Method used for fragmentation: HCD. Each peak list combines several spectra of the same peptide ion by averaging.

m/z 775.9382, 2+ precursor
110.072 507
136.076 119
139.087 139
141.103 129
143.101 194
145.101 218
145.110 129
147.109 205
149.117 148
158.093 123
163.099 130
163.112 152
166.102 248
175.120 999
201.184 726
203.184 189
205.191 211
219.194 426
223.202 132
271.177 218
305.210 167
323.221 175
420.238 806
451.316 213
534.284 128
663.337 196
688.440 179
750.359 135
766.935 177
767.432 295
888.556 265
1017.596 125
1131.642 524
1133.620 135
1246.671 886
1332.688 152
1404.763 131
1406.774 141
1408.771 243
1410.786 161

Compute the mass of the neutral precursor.
1549.862 Da [(m/z − 1.00728) × 2].

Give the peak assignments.
158.093 y1-NH3
175.120 y1
271.177 y2-NH3
305.210 tag ion
420.238 b1
534.284 b2
688.440 y6
750.359 b4
766.935 prec-H2O 2+
767.432 prec-NH3 2+
888.556 y8
1017.596 y9
1131.642 y10

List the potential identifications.
- [+304.2054]-DNESLSLSILR (0.99)

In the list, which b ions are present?
b1, b2 and b4.

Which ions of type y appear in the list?
y1, y6, y8, y9 and y10.

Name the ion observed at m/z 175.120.
The identity of the m/z 175.120 peak is y1: the last residue (R), charge 1+.

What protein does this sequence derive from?
Ribonuclease E (rne, P21513), residues 415 to 425.